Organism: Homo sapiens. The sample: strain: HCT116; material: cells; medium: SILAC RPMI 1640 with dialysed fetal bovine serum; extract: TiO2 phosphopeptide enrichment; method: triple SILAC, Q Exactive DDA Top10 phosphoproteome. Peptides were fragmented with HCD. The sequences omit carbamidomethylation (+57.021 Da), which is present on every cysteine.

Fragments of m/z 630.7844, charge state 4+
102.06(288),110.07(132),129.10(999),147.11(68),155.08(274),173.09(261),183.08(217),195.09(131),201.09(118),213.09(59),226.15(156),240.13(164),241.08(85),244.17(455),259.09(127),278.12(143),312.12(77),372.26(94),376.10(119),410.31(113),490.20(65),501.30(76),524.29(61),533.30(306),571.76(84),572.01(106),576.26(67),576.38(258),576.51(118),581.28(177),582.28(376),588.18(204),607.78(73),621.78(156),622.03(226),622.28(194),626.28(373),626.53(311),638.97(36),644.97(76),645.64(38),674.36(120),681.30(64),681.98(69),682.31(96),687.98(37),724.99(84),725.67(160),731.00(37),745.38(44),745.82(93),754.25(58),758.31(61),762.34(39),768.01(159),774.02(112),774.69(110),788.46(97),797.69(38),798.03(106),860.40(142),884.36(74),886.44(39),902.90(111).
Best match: EAEEEKGEKEEEDKDDEEKPK (99%)
Formula: C102H162N26O48 | Theoretical neutral mass: 2519.1035 Da | Error: +2.0 ppm | Precursor neutral mass: 2519.108 Da | Order taken from the database: G7-K9, E11-K14, D16-E17
Annotation:
* 147.11 = y1
* 244.17 = y2
* 372.26 = y3
* 501.30 = y4
* 745.38 = y6
* 860.40 = y7
* 681.30 = y11++
* 745.82 = y12++
* 902.90 = y15++
* 644.97 = y16+++
* 687.98 = y17+++
* 731.00 = y18+++
* 774.02 = y19+++
* 797.69 = y20+++
* 201.09 = b2
* 129.10 = y1-H2O
* 226.15 = y2-H2O
* 607.78 = y10-H2O++
* 183.08 = b2-H2O
* 312.12 = b3-H2O
* 884.36 = b8-H2O
* 102.06 = a1
* 173.09 = a2
* 626.28 = parent-H2O++++
* 626.53 = parent-NH3++++